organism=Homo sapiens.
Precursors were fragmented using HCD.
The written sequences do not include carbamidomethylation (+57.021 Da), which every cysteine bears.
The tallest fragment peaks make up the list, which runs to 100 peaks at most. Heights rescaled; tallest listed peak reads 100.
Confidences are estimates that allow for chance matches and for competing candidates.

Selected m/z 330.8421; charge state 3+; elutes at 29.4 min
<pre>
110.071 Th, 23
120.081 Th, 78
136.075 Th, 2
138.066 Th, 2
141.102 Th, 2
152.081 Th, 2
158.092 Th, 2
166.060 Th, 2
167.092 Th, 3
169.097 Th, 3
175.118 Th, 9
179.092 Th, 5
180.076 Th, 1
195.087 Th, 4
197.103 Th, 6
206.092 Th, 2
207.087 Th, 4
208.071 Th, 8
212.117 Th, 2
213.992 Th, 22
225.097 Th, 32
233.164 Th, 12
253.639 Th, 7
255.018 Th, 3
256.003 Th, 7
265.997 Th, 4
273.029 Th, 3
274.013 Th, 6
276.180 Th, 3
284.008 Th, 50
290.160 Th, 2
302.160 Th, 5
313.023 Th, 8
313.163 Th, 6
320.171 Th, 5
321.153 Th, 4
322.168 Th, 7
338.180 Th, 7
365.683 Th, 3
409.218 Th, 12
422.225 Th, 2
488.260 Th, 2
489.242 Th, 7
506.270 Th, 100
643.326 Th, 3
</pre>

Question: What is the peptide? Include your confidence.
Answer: FLSHPAYR, probability 99%

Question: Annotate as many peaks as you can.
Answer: y1+ = 175.118, y2+ = 338.180, y3+ = 409.218, y4+ = 506.270, y4++ = 253.639, y5+ = 643.326, y5++ = 322.168, y6++ = 365.683, y7++ = 422.225, y1-NH3+ = 158.092, y2-H2O+ = 320.171, y2-NH3+ = 321.153, y4-H2O+ = 488.260, y4-NH3+ = 489.242, a2+ = 233.164, PA-CO internal = 141.102, PA internal = 169.097, SH-CO internal = 197.103, SH-H2O internal = 207.087, SH internal = 225.097, H immonium = 110.071, F immonium = 120.081, Y immonium = 136.075

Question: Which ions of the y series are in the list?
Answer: y1, y2, y3, y4, y5, y6 and y7.

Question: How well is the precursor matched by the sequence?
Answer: The calculated m/z is 330.8434, so the error is -3.9 ppm.

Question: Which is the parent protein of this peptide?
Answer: Dynamin-2 (DNM2, P50570), residues 259 to 266 (not unique: other genes encoding it, 1).